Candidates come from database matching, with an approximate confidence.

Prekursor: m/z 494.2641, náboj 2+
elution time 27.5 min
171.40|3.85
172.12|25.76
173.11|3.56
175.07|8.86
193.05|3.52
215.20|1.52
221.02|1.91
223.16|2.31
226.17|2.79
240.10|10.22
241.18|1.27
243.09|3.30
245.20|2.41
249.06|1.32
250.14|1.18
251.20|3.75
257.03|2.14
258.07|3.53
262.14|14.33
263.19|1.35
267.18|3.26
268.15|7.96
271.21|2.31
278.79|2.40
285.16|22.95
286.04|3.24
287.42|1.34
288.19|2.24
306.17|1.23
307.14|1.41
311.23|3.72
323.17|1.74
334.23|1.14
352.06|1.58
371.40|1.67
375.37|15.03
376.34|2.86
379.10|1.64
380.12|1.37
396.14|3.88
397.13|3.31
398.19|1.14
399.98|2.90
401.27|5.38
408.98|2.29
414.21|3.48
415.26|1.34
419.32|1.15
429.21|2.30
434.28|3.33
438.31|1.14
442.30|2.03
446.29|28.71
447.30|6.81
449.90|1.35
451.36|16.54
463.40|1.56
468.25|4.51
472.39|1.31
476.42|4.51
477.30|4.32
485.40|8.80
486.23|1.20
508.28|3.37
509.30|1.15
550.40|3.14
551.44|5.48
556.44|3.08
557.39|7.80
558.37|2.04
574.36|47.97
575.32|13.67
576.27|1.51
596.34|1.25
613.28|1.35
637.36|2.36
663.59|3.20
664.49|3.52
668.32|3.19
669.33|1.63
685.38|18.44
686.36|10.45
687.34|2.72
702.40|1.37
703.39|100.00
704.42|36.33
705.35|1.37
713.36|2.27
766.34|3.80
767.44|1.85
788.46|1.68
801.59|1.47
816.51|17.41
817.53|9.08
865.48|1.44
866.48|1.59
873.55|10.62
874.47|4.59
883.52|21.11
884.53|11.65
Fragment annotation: y1 +R = 175.07, y2 +S = 262.14, y3 +I = 375.37, y4 +A = 446.29, y5 +Q = 574.36, y6 +E = 703.39, y7 +L = 816.51, y8 +G = 873.55, b2 +NG = 172.12, b3 +L = 285.16, b4 +E = 414.21, y2-NH3 = 245.20, y5-H2O = 556.44, y5-NH3 = 557.39, y6-H2O = 685.38, b3-H2O = 267.18, b3-NH3 = 268.15, b4-H2O = 396.14, p-H2O++ = 485.40, y3 M+1 = 376.34, b4 M+1 = 415.26, y4 M+1 = 447.30, y5-NH3 M+1 = 558.37, y5 M+1 = 575.32, y6 M+1 = 704.42, y7 M+1 = 817.53, y8 M+1 = 874.47
Match: NGLEQAISR
Match confidence: 99%
Also possible: none
Modified residues: none
Formula: C40H70N14O15
Calculated monoisotopic mass: 986.5145 Da
Explained intensity: 65%
Neutral mass: 986.514 Da
Residues the ladder does not order: none

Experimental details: Conditions of this sample: organism: enrichment culture (Acetobacterium wieringae and Comamonas sp.); material: cells; medium: H2/bicarbonate minimal medium; treatment: no isoprene; time: 10 days. The digestion used trypsin. Instrument: Orbitrap Fusion Lumos, HCD. Fragment m/z values are accurate only to about 0.5.